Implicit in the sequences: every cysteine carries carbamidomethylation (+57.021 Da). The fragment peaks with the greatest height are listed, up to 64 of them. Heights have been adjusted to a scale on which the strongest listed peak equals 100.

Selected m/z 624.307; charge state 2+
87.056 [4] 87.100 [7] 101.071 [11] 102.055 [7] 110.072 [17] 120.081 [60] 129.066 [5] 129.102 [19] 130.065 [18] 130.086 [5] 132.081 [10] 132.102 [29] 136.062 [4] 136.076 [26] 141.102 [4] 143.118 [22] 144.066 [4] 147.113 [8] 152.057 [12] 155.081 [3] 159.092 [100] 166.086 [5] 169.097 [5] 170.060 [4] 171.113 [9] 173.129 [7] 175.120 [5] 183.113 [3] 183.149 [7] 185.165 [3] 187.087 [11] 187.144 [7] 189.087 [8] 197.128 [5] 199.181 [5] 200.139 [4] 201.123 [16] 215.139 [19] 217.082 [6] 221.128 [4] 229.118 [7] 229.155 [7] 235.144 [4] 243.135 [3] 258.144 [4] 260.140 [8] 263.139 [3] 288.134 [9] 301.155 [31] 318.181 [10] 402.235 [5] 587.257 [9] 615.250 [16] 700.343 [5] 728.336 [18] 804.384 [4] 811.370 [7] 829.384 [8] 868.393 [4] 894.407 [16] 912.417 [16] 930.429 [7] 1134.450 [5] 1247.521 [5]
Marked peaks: y1 132.102 | y2 318.181 | b2 217.082 | b5 615.250 | b6 728.336 | b7 829.384 | b8 930.429 | b7-H2O 811.370 | b8-H2O 912.417 | a2 189.087 | a5 587.257 | a6 700.343 | internal LT-CO 187.144 | internal LT-H2O 197.128 | internal LT 215.139 | internal TW-CO 260.140 | internal TW 288.134 | immonium N 87.056 | immonium H 110.072 | immonium F 120.081 | immonium W 159.092
Leading candidate: DTFNHLTTWL
P(correct): 99%
Other possibilities: none
Modifications: none; Molecular formula: C58H82N14O17; Calculated mass: 1246.5982 Da; Intensity explained: 51%; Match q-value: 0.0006; Organism: Mus musculus; Neutral mass: 1246.599 Da

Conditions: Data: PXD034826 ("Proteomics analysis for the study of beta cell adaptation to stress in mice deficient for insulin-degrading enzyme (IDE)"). Taxonomy: Mus musculus. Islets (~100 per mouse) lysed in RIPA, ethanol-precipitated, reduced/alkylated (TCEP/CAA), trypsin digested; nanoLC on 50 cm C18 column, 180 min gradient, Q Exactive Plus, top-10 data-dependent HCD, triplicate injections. Recorded for this sample: strain: NOD; material: pancreatic islets. Cleavage enzyme: trypsin. Where isotope peaks gave a fragment's charge, it was converted to its singly charged m/z.